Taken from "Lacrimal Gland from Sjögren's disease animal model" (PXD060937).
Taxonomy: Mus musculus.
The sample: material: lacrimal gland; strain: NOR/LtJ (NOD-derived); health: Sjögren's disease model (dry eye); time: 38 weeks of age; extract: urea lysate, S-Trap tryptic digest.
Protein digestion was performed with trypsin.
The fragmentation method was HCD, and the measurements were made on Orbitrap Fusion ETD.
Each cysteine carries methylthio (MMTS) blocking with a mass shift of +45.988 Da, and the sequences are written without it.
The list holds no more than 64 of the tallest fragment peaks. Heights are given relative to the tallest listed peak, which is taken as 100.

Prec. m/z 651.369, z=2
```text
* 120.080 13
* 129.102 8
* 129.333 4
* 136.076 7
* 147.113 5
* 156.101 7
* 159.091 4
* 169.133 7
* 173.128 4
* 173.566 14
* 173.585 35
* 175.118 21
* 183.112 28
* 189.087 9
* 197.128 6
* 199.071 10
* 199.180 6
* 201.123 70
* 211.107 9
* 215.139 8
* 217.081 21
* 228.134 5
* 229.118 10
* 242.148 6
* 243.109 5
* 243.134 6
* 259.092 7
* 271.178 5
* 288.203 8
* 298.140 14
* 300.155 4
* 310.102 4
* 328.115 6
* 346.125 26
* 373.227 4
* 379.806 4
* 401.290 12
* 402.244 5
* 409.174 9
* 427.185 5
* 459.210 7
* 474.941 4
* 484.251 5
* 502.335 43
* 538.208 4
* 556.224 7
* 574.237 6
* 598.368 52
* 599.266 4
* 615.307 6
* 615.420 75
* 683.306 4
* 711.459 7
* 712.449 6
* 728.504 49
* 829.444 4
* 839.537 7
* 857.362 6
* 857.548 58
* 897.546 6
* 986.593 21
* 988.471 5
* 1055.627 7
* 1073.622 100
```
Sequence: EVSEEILTILR
Posterior probability: 99%
Runners-up: n/a
Chemical formula: C57H100N14O20
Bonds covered: 9 of 10
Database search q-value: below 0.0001
Residues the ladder does not order: E1-V2
What each peak is:
175.118,y1
288.203,y2
401.290,y3
502.335,y4
615.420,y5
728.504,y6
857.548,y7
986.593,y8
1073.622,y9
229.118,b2
574.237,b5
271.178,y2-NH3
839.537,y7-H2O
211.107,b2-H2O
298.140,b3-H2O
427.185,b4-H2O
556.224,b5-H2O
201.123,a2
189.087,SE-CO internal
197.128,LT-H2O internal
199.071,SE-H2O internal
215.139,LT internal
217.081,SE internal
243.134,EI internal
259.092,EE internal
328.115,SEE-H2O internal
346.125,SEE internal
459.210,SEEI internal